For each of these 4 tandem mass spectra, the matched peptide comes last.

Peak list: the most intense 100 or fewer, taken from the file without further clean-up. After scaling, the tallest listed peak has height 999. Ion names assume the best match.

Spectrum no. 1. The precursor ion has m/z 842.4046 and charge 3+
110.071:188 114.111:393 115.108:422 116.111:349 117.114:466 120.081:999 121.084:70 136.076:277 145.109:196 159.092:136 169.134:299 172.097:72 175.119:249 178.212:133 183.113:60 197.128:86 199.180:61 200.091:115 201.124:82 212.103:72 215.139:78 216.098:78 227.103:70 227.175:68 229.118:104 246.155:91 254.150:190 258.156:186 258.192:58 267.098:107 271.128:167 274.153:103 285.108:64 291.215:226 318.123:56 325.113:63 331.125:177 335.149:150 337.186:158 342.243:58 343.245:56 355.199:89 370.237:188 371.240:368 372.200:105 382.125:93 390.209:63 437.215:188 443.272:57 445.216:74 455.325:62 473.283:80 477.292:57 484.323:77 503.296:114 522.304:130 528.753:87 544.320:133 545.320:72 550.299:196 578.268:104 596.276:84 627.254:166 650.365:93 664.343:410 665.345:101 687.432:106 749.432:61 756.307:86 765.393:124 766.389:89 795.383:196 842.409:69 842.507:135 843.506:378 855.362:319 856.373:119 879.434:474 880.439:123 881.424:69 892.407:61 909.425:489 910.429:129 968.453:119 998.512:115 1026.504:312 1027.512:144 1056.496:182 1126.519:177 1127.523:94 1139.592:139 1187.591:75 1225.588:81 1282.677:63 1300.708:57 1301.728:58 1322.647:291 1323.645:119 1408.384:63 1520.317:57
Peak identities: y1+ +R (175.119) | y2+ +C[Carbamidomethyl] (335.149) | y4+ +YE (627.254) | y6+ +VE (855.362) | y7+ +I (968.453) | y9+ +GT (1126.519) | y10+ +V (1225.588) | y11+ +P (1322.647) | b1+ +[iTRAQ4plex]-E (274.153) | b2+ +Y (437.215) | b3+ +L (550.299) | b4+ +N (664.343) | b5+ +M (795.383) | b6+ +N (909.425) | b7+ +F (1056.496) | y2-NH3+ (318.123) | b6-NH3+ (892.407) | a1+ (246.155) | a3+ (522.304) | precursor+++ (842.409) | int. PVG (254.150) | int. PVGT (355.199) | imm F (120.081) | imm Y (136.076) | cleaved tag (145.109) | reporter ion (114.111) | reporter ion (115.108) | reporter ion (116.111) | reporter ion (117.114) | imm F isotope (121.084) | b4+ isotope (665.345) | y6+ isotope (856.373) | b6+ isotope (910.429) | y9+ isotope (1127.523) | y11+ isotope (1323.645)
ID: [iTRAQ4plex]-EYLNMNFFPVGTIVEYEC[Carbamidomethyl]R
Probability correct: 99%
Also possible: nothing close
Formula: C112[13C]3H169N26[15N]O33S2; Calculated mass: 2524.1889 Da; Error: +1.2 ppm; Stretches of unproven order: G11-T12, V14-E15, Y16-E17

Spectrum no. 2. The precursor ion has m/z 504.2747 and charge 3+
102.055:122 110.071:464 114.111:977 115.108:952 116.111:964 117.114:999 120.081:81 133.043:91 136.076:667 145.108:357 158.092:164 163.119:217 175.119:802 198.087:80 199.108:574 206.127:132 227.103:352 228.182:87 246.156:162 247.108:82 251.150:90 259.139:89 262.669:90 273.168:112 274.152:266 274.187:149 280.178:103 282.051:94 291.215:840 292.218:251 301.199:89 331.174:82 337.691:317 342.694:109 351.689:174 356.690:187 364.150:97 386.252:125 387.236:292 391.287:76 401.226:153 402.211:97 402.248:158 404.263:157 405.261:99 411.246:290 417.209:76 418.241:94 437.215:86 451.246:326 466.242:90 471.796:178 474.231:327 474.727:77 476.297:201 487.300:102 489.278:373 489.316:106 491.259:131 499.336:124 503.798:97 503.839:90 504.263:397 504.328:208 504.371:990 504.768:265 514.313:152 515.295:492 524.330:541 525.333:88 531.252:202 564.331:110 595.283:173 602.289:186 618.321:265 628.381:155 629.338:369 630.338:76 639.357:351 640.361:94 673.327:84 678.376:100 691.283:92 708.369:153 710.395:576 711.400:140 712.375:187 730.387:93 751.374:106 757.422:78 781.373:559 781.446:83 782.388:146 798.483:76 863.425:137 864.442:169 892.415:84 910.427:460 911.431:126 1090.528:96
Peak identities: y1+ +R (175.119) | y2+ +V (274.187) | y3+ +H (411.246) | y3++ (206.127) | y4+ +L (524.330) | y4++ (262.669) | y5+ +N[Deamidated] (639.357) | y6+ +A (710.395) | b1+ +[iTRAQ4plex]-E (274.152) | b2+ +L (387.236) | b3+ +Q (515.295) | b4+ +N (629.338) | b5+ +T (730.387) | y1-NH3+ (158.092) | b5-H2O+ (712.375) | a1+ (246.156) | a3+ (487.300) | int. AN[Deamidated]LH (437.215) | imm E (102.055) | imm H (110.071) | cleaved tag (145.108) | reporter ion (114.111) | reporter ion (115.108) | reporter ion (116.111) | reporter ion (117.114) | y4+ isotope (525.333) | b4+ isotope (630.338) | y5+ isotope (640.361) | y6+ isotope (711.400)
ID: [iTRAQ4plex]-ELQNTAAN[Deamidated]LHVR
Probability correct: 99%
Also possible: nothing close
Formula: C61[13C]3H107N20[15N]O21; Calculated mass: 1509.8021 Da; Error: +0.1 ppm; Stretches of unproven order: none

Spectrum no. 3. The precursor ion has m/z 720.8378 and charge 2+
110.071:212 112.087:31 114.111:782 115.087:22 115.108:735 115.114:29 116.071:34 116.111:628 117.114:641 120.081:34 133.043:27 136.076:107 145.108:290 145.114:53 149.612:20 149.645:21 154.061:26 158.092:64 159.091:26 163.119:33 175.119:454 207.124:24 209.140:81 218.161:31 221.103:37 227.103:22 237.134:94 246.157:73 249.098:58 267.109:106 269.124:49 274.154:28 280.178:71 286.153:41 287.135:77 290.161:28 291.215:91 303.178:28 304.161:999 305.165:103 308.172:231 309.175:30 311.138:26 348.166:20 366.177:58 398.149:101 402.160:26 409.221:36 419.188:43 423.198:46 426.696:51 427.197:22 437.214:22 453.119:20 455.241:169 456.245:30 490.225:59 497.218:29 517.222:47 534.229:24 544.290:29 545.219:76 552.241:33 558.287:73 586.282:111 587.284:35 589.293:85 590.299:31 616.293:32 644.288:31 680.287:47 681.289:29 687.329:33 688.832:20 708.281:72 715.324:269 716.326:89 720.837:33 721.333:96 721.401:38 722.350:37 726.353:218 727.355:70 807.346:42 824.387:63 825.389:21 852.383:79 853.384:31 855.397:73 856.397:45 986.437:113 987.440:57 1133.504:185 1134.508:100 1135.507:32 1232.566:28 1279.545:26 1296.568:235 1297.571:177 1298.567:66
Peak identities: y1+ +R (175.119) | y2+ +E (304.161) | y3+ +D (419.188) | y4+ +A (490.225) | y5+ +V (589.293) | y6+ +H (726.353) | y7+ +E (855.397) | y8+ +M (986.437) | y9+ +F (1133.504) | b1+ +[iTRAQ4plex]-Y (308.172) | b2+ +F (455.241) | b3+ +M (586.282) | b4+ +E (715.324) | b5+ +H (852.383) | b5++ (426.696) | y1-NH3+ (158.092) | y2-H2O+ (286.153) | y2-NH3+ (287.135) | y3-NH3+ (402.160) | a1+ (280.178) | a3+ (558.287) | a4+ (687.329) | a5+ (824.387) | precursor++ (720.837) | int. HV-CO (209.140) | int. HV (237.134) | int. EH-H2O (249.098) | int. EH (267.109) | int. EHV-H2O (348.166) | int. EHV (366.177) | int. MEH (398.149) | int. HVAD (423.198) | int. EHVA (437.214) | int. MEHV (497.218) | int. FMEH (545.219) | imm H (110.071) | imm R-NH3 (112.087) | imm F (120.081) | imm Y (136.076) | cleaved tag (145.108) | reporter ion (114.111) | reporter ion (115.108) | reporter ion (115.114) | reporter ion (116.111) | reporter ion (117.114) | y2+ isotope (305.165) | b1+ isotope (309.175) | b5++ isotope (427.197) | b2+ isotope (456.245) | b3+ isotope (587.284) | y5+ isotope (590.299) | b4+ isotope (716.326) | y6+ isotope (727.355) | a5+ isotope (825.389) | b5+ isotope (853.384) | y7+ isotope (856.397) | y8+ isotope (987.440) | y9+ isotope (1134.508) | y9+ 2nd isotope (1135.507)
ID: [iTRAQ4plex]-YFMEHVADER
Probability correct: 99%
Also possible: nothing close
Formula: C61[13C]3H93N16[15N]O19S; Calculated mass: 1439.6625 Da; Error: -1.0 ppm; Stretches of unproven order: none

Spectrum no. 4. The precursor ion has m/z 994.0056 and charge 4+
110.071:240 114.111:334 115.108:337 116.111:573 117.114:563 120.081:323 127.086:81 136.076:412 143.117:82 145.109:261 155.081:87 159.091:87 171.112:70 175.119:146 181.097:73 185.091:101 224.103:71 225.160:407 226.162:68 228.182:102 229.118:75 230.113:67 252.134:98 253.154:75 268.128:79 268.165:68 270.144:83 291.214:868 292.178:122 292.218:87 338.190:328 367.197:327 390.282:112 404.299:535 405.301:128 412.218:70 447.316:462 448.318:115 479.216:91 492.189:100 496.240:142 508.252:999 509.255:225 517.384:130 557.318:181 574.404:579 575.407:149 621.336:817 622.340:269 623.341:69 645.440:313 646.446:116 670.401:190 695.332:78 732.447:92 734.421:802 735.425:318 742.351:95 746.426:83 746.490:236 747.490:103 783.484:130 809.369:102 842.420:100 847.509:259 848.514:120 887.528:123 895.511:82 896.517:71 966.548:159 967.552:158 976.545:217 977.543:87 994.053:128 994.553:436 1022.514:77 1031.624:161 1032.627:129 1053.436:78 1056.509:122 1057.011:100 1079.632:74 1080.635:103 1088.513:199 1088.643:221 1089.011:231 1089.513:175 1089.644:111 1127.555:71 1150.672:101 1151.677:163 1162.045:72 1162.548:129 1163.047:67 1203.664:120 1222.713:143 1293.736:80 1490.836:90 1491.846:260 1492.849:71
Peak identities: y1+ +K[iTRAQ4plex] (291.214) | y2+ +L (404.299) | y3+ +L (517.384) | y4+ +G (574.404) | y5+ +A (645.440) | y6+ +T (746.490) | y9+ +PST (1031.624) | y10+ +G (1088.643) | y11+ +D (1203.664) | b1+ +[iTRAQ4plex]-F (292.178) | b3+ +TD (508.252) | b4+ +L (621.336) | b5+ +L (734.421) | b6+ +L (847.509) | b7+ +E (976.545) | b15++ (1088.513) | b16++ +F (1162.045) | int. GP-CO (127.086) | int. AV-CO (143.117) | int. GP (155.081) | int. AV (171.112) | int. PS (185.091) | int. DL (229.118) | int. TAG (230.113) | int. C[Carbamidomethyl]K[iTRAQ4plex]FD (695.332) | imm F (120.081) | imm Y (136.076) | cleaved tag (145.109) | reporter ion (114.111) | reporter ion (115.108) | reporter ion (116.111) | reporter ion (117.114) | y1+ isotope (292.218) | y2+ isotope (405.301) | b3+ isotope (509.255) | y4+ isotope (575.407) | b4+ isotope (622.340) | b4+ 2nd isotope (623.341) | y5+ isotope (646.446) | b5+ isotope (735.425) | y6+ isotope (747.490) | b6+ isotope (848.514) | b7+ isotope (977.543) | y9+ isotope (1032.627) | b15++ isotope (1089.011) | b15++ 2nd isotope (1089.513) | y10+ isotope (1089.644) | b16++ isotope (1162.548) | b16++ 2nd isotope (1163.047)
ID: [iTRAQ4plex]-FTDLLLEM[Oxidation]DENC[Carbamidomethyl]K[iTRAQ4plex]FDFIAVYDGPSTTAGLLK[iTRAQ4plex] selected as M+1
Probability correct: 99%
Also possible: nothing close
Formula: C171[13C]9H279N38[15N]3O55S2; Calculated mass: 3970.9950 Da; Stretches of unproven order: T2-D3, M8-D15, I17-Y20, P23-T25

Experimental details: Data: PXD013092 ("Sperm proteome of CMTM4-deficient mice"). Sample organism: Mus musculus. Sample details: material: sperm; itraq mix: Cmtm4 knockout and wild type. Proteolysis was carried out with trypsin. For these measurements the instrument was Q Exactive.